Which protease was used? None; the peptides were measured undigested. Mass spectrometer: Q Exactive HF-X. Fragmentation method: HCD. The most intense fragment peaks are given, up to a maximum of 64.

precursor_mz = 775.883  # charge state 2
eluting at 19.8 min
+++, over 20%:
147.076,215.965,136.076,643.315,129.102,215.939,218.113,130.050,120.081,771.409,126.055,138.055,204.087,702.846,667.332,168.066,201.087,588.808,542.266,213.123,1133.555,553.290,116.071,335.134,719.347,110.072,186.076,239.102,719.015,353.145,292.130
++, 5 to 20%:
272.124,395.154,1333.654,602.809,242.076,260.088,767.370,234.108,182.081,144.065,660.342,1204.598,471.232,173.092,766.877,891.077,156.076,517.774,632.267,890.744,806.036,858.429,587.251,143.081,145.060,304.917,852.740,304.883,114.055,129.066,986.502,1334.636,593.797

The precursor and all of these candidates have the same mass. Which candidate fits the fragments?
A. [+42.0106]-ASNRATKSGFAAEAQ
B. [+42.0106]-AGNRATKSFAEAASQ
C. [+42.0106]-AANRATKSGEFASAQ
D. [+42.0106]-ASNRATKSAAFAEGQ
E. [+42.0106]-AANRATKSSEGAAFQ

Selected: A, [+42.0106]-ASNRATKSGFAAEAQ. Matched b and y ions per candidate: 16 for A, 5 for B, 7 for C, 10 for D and 5 for E.

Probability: 99%
Matched peaks: b1 = 114.055; imm(F) = 120.081; y1-H2O = 129.066; y1-NH3 = 130.050; int. AA = 143.081; int. SG = 145.060; y1 = 147.076; a2 = 173.092; b2 = 201.087; y2 = 218.113; int. AAE = 272.124; int. SGF = 292.130; b4 = 471.232; b5 = 542.266; b12-H2O^2 = 593.797; b12^2 = 602.809; b6 = 643.315; b13^2 = 667.332; b14^2 = 702.846; y14^2 = 719.347; prec-H2O^2 = 766.877; prec-NH3^2 = 767.370; b7 = 771.409; b8 = 858.429; b11 = 1133.555; b12 = 1204.598; b13 = 1333.654